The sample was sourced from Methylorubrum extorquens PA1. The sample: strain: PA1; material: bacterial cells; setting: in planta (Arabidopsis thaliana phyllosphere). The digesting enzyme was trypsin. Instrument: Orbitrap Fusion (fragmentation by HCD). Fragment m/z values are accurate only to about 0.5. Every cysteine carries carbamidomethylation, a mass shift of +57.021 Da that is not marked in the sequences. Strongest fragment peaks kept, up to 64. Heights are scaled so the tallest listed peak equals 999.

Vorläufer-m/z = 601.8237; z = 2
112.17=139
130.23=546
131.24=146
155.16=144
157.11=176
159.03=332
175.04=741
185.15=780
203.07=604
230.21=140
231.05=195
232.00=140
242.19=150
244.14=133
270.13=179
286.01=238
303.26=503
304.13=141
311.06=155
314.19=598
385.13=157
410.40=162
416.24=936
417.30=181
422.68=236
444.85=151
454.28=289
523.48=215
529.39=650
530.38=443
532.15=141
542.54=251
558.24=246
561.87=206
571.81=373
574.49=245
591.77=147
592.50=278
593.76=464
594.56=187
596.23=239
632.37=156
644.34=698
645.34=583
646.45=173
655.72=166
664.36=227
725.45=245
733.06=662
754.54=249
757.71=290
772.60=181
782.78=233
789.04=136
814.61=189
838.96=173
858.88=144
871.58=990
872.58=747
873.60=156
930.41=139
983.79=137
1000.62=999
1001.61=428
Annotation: 303.26 (y3) | 416.24 (y4) | 529.39 (y5) | 644.34 (y6) | 757.71 (y7) | 814.61 (y8) | 871.58 (y9) | 1000.62 (y10) | 203.07 (b2) | 157.11 (y1-H2O) | 185.15 (b2-H2O) | 314.19 (b3-H2O) | 175.04 (y1 or a2) | 417.30 (y4 isotope) | 1001.61 (y10 isotope)
Best candidate: TTEGGLDIIAGR
Estimated confidence: confident, 99%
Elemental formula: C50H87N15O19
Backbone bonds with an ion: 8 of 11
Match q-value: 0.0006
From protein: Pyridoxine 5'-phosphate synthase (pdxJ, A0A2N9AS72)
Protein's organism: Methylorubrum extorquens
Measured neutral mass: 1201.633 Da
Stretches of unproven order: A10-R12